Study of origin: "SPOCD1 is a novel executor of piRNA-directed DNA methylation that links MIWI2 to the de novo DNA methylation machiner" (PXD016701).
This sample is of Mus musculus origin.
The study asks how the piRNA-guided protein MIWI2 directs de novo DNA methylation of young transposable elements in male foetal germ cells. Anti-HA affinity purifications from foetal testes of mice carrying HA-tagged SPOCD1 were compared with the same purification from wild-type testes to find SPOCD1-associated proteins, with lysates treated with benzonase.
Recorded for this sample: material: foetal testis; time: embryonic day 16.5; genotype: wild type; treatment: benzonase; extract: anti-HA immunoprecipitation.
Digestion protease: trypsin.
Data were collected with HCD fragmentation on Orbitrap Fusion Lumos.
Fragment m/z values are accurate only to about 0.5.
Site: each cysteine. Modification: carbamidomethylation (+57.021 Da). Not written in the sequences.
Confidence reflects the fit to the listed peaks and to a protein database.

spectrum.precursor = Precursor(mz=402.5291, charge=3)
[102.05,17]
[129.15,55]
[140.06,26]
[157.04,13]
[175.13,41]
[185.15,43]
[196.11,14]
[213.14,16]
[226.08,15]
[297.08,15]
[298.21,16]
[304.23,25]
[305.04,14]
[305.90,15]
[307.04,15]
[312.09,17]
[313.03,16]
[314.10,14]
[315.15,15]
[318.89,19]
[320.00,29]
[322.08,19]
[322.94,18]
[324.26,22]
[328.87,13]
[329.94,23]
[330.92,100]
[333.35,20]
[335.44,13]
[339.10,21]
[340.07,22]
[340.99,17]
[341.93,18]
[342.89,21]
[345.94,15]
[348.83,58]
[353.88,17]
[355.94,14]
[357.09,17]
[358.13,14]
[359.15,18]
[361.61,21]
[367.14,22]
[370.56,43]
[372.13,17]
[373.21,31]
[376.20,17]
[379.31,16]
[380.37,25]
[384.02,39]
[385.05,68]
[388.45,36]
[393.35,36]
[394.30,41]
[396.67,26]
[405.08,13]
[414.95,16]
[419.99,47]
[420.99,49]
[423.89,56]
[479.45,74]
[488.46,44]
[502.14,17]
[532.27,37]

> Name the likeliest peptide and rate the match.
ETEADKKNDR (confidence 99%)

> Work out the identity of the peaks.
102.05 -> a1; 175.13 -> y1; 330.92 -> y5++; 388.45 -> y6++; 423.89 -> y7++; 488.46 -> y8++; 532.27 -> y4

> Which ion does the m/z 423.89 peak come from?
The peak at m/z 423.89 is assigned to y7++, which represents the last 7 residues (ADKKNDR), charge 2+.